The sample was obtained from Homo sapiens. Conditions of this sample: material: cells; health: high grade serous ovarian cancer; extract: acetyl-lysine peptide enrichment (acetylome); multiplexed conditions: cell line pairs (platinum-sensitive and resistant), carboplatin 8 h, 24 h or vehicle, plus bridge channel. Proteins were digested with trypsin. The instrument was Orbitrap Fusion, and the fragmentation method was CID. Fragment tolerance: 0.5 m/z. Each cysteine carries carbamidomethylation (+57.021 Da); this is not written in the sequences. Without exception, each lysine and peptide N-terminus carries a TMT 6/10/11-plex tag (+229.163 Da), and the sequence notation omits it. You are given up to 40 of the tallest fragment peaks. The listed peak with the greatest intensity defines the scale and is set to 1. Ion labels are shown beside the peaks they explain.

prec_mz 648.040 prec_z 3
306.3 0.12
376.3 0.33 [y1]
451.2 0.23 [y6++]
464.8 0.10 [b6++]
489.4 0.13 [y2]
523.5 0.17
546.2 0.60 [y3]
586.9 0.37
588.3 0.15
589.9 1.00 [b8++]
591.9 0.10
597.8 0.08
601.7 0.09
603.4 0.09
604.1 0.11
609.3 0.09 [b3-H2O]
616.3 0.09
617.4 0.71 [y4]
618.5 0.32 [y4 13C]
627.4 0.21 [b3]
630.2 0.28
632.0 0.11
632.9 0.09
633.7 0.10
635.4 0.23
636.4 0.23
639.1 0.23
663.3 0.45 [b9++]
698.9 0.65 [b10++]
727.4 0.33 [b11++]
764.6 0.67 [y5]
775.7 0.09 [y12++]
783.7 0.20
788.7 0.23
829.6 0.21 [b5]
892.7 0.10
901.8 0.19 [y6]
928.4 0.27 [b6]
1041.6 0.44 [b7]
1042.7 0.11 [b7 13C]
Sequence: YSFMAVIHFAGLK (99%)
Modifications: only the fixed ones
Calculated monoisotopic mass: 1941.0952 Da
Matched intensity: 69%
Cleavages seen: 10 of 12
Protein: UDP-glucose 4-epimerase (GALE, Q14376)
Taxon: Homo sapiens
Stretches of unproven order: S2-F3, M4-A5